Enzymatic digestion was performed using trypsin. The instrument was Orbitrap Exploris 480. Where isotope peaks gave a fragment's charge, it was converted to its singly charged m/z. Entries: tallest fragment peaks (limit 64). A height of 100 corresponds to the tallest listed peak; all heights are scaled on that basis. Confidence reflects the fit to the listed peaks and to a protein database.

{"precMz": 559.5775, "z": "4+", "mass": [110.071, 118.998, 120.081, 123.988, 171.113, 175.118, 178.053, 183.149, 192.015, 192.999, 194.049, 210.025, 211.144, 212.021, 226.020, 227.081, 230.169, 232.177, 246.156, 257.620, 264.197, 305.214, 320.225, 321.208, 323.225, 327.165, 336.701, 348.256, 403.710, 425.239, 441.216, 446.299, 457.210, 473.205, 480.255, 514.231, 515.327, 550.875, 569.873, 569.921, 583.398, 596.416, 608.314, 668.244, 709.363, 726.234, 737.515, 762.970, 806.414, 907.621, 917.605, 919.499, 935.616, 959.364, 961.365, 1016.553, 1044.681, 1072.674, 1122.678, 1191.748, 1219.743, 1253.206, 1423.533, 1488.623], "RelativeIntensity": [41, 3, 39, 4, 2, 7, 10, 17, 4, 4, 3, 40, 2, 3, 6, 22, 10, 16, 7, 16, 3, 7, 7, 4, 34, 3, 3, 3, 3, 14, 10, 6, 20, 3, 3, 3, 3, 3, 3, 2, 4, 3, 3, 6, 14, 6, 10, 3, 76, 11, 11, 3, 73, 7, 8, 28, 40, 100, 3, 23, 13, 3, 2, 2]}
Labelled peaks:
  110.07 H immonium
  120.08 F immonium
  175.12 y1
  183.15 internal PL-28
  211.14 internal PL
  246.16 y2
  305.21 intact tag
  327.17 internal PTQ
  403.71 y7^2+
  480.26 y4
  608.31 y5
  709.36 y6
  737.52 b1
  806.41 y7
  907.62 a3
  917.61 b3-18
  919.50 y8
  935.62 b3
  1016.55 y9
  1044.68 a4
  1072.67 b4
  1191.75 a5
  1219.74 b5
Sequences that fit: {"[TMTpro]-K[TMTpro]PTHFPLPTQYAAR": "99%"}
Mods: a TMTpro tag on the N-terminus and a TMTpro tag on K1
Calculated monoisotopic mass: 2234.2821 Da
Explained intensity: 63%
Bond coverage: 11 of 13
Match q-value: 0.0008
Observed mass: 2234.281 Da
Order taken from the database: P2-T3, Y11-A12